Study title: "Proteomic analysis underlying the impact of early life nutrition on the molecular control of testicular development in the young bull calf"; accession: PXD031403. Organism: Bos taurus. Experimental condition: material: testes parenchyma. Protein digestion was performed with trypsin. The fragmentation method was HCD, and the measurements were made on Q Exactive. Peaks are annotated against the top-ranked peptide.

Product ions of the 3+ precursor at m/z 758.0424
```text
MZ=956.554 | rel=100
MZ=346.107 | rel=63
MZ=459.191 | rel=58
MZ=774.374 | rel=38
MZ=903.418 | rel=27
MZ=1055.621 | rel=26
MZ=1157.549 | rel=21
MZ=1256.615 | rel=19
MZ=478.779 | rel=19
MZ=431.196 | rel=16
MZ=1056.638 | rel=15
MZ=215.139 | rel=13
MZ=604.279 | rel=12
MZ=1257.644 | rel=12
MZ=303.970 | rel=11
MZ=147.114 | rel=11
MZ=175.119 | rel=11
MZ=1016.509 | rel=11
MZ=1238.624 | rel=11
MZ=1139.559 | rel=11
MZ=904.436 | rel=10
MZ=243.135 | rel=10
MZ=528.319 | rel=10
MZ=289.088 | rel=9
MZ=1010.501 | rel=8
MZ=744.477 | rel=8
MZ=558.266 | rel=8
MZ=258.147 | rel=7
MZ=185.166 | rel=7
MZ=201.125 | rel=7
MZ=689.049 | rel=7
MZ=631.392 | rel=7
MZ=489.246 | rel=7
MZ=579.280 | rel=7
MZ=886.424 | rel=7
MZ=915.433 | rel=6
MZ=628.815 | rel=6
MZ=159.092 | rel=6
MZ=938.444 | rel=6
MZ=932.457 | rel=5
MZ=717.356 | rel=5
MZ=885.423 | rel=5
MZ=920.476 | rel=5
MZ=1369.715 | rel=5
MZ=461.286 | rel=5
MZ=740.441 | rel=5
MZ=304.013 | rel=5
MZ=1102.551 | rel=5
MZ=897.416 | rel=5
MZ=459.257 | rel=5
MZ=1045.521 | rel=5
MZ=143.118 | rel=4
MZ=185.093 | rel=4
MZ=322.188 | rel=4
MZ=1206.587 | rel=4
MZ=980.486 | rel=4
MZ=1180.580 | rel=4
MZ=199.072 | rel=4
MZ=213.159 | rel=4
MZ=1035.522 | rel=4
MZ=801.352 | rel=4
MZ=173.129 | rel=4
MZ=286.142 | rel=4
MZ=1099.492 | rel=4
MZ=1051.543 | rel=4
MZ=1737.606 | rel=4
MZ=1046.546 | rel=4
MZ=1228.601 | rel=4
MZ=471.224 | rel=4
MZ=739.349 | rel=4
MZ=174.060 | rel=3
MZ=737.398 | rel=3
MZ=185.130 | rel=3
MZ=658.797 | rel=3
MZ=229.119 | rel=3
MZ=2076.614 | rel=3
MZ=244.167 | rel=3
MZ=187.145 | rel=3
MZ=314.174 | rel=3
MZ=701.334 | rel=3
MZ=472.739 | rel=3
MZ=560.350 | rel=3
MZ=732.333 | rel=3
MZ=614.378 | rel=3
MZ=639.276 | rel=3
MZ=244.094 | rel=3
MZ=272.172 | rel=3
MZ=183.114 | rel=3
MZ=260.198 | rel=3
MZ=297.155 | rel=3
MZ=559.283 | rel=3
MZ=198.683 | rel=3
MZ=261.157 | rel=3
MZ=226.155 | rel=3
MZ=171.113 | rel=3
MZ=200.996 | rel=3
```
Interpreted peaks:
| m/z | ion |
|---|---|
| 147.11 | y1 |
| 261.16 | y2 |
| 489.25 | y4 |
| 604.28 | y5 |
| 717.36 | y6 |
| 774.37 | y7 |
| 903.42 | y8 |
| 1016.51 | y9 |
| 243.14 | b2 |
| 915.43 | b8 |
| 1157.55 | b10 |
| 579.28 | b10++ |
| 1256.62 | b11 |
| 628.82 | b11++ |
| 1369.72 | b12 |
| 885.42 | y8-H2O |
| 897.42 | b8-H2O |
| 1010.50 | b9-H2O |
| 1139.56 | b10-H2O |
| 1238.62 | b11-H2O |
| 215.14 | a2 |
| 286.14 | int(N(deam)GI) |
Putative peptide: ELYLSHN(deam)GIEVIEGLDNNNK - probable, 90%
Mods: deamidation on N7; Calculated monoisotopic mass: 2271.1019 Da; Error: +1.5 ppm; Cleavages seen: 11 of 19; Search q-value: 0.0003; Protein: Protein phosphatase 1 regulatory subunit 7 (PPP1R7, Q3T0W4); Location: 256-275; Organism: Bos taurus; Observed mass: 2271.105 Da; Order not fixed by the main ion series: E1-L2, Y3-G8, I9-E10